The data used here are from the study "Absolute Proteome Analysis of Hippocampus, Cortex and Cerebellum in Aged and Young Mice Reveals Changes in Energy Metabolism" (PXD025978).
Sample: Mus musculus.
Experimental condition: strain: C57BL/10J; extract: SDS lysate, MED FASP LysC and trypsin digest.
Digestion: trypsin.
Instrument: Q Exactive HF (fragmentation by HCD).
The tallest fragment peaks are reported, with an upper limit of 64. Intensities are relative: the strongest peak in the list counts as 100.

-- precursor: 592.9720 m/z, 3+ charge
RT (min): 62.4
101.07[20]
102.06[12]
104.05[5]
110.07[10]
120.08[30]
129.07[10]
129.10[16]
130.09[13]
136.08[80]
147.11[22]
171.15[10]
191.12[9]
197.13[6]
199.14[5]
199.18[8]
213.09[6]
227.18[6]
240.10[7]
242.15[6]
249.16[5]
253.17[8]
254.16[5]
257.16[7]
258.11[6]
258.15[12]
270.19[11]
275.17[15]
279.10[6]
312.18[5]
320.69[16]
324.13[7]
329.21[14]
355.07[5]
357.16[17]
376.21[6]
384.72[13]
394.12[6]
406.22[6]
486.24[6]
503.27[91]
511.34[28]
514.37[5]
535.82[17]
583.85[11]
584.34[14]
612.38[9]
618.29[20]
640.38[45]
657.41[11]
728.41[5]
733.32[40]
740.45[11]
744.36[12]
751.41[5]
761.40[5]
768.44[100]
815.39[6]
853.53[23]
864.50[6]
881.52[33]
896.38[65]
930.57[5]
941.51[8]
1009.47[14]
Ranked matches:
1. IRLQEQIYDDPMQK (0.99)
Formula: C77H125N21O25S
Order taken from the database: I1-R2, L3-Q4
Fragment ions:
  101.07 imm. Q
  102.06 imm. E
  104.05 imm. M
  129.10 y1-H2O
  130.09 y1-NH3
  136.08 imm. Y
  147.11 y1
  213.09 internal DP
  240.10 internal QE-H2O
  242.15 internal LQ
  253.17 b2-NH3
  257.16 y2-H2O
  258.11 internal QE
  258.15 y2-NH3
  270.19 b2
  275.17 y2
  279.10 internal YD
  312.18 b5-NH3++
  320.69 b5++
  357.16 internal PMQ
  376.21 b6-NH3++
  384.72 b6++
  394.12 internal YDD
  406.22 y3
  486.24 y4-NH3
  503.27 y4
  511.34 b4
  612.38 a5
  618.29 y5
  640.38 b5
  733.32 y6
  751.41 b6-NH3
  768.44 b6
  853.53 a7
  864.50 b7-NH3
  881.52 b7
  896.38 y7
  1009.47 y8